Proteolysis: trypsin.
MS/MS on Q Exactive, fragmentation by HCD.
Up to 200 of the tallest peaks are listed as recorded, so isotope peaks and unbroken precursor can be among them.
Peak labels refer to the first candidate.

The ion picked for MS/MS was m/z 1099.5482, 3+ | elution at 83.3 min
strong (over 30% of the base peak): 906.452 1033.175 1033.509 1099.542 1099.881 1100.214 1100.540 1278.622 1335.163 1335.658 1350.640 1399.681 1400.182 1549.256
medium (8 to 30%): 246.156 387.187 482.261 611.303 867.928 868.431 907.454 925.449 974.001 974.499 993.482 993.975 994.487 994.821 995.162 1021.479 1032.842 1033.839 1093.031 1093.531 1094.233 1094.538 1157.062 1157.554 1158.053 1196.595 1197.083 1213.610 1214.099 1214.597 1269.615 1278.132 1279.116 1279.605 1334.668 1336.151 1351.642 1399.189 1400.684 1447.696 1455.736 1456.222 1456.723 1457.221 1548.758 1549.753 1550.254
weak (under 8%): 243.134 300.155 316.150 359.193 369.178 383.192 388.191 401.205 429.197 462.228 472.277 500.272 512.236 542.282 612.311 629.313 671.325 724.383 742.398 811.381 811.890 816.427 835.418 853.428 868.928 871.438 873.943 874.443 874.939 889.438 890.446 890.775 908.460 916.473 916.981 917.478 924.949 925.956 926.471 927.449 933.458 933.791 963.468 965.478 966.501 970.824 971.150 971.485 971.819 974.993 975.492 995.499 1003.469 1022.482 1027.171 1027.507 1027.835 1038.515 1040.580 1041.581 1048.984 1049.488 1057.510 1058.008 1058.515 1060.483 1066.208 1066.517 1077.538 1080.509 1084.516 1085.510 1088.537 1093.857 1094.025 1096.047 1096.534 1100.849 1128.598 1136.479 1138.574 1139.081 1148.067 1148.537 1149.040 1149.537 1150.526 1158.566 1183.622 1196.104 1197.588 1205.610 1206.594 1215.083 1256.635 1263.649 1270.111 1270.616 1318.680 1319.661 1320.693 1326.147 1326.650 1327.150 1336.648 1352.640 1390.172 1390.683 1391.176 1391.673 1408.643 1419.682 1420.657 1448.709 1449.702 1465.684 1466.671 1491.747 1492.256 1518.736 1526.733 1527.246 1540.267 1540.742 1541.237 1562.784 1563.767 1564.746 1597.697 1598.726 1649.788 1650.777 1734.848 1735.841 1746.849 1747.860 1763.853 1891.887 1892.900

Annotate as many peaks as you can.
243.134 = internal LE; 246.156 = y2; 300.155 = internal N(+0.98)AL; 316.150 = b3; 359.193 = a4; 369.178 = b4-H2O; 387.187 = b4; 388.191 = b4 13C; 429.197 = internal N(+0.98)ALE; 462.228 = y4; 472.277 = a5; 482.261 = b5-H2O; 500.272 = b5; 611.303 = b6-H2O; 612.311 = b6-H2O 13C; 629.313 = b6; 724.383 = b7-H2O; 742.398 = b7; 811.381 = y14²⁺; 811.890 = y14²⁺ 13C; 853.428 = b8-H2O; 867.928 = y15²⁺; 868.431 = y15²⁺ 13C; 868.928 = y15²⁺ 13C2; 871.438 = b8; 889.438 = y8-NH3; 906.452 = y8; 907.454 = y8 13C; 908.460 = y8 13C2; 916.473 = b16²⁺; 916.981 = b16²⁺ 13C; 917.478 = b16²⁺ 13C2; 924.949 = y16²⁺; 925.449 = y16²⁺ 13C; 925.956 = y16²⁺ 13C2; 965.478 = b17-NH3²⁺; 966.501 = b9-H2O; 974.001 = b17²⁺; 974.499 = b17²⁺ 13C; 974.993 = b17²⁺ 13C2; 975.492 = b17²⁺ 13C3; 993.482 = y17²⁺; 993.975 = y17²⁺ 13C; 1003.469 = y9-H2O; 1021.479 = y9; 1022.482 = y9 13C; 1032.842 = y27³⁺; 1033.175 = y27³⁺ 13C; 1033.509 = y27³⁺ 13C2; 1033.839 = y27³⁺ 13C3; 1048.984 = y18-NH3²⁺; 1049.488 = y18-NH3²⁺ 13C; 1057.510 = y18²⁺; 1058.008 = y18²⁺ 13C; 1058.515 = y18²⁺ 13C2; 1084.516 = y19-NH3²⁺; 1093.031 = y19²⁺; 1093.531 = p-H2O³⁺; 1093.857 = p-H2O³⁺ 13C; 1099.542 = p³⁺; 1099.881 = p³⁺ 13C; 1100.214 = p³⁺ 13C2; 1100.540 = p³⁺ 13C3; 1138.574 = b20²⁺; 1139.081 = b20²⁺ 13C; 1148.067 = y20-H2O²⁺; 1148.537 = y20-NH3²⁺; 1149.040 = y20-NH3²⁺ 13C; 1149.537 = y20-NH3²⁺ 13C2; 1150.526 = y10; 1157.062 = y20²⁺; 1157.554 = y20²⁺ 13C; 1158.053 = y20²⁺ 13C2; 1183.622 = b11; 1196.104 = b21²⁺; 1213.610 = y21²⁺; 1269.615 = y22-NH3²⁺; 1270.111 = y22-NH3²⁺ 13C; 1270.616 = y22-NH3²⁺ 13C2; 1278.132 = y22²⁺; 1326.147 = y23-NH3²⁺; 1326.650 = y23-NH3²⁺ 13C; 1327.150 = y23-NH3²⁺ 13C2; 1334.668 = y23²⁺; 1335.163 = y23²⁺ 13C; 1335.658 = y23²⁺ 13C2; 1336.151 = y23²⁺ 13C3; 1350.640 = y12; 1351.642 = y12 13C; 1352.640 = y12 13C2; 1390.172 = y24-H2O²⁺; 1390.683 = y24-NH3²⁺; 1391.176 = y24-NH3²⁺ 13C; 1391.673 = y24-NH3²⁺ 13C2; 1399.189 = y24²⁺; 1399.681 = y24²⁺ 13C; 1400.182 = y24²⁺ 13C2; 1400.684 = y24²⁺ 13C3; 1455.736 = y25²⁺; 1465.684 = y13; 1540.267 = y27-NH3²⁺; 1548.758 = y27²⁺; 1549.256 = y27²⁺ 13C; 1549.753 = y27²⁺ 13C2; 1550.254 = y27²⁺ 13C3; 1562.784 = b14; 1734.848 = y15; 1735.841 = y15 13C

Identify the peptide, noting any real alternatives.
{"TVN(+0.98)ALEIELQAQHNLRDSLEN(+0.98)TLTESEAR": "firm"}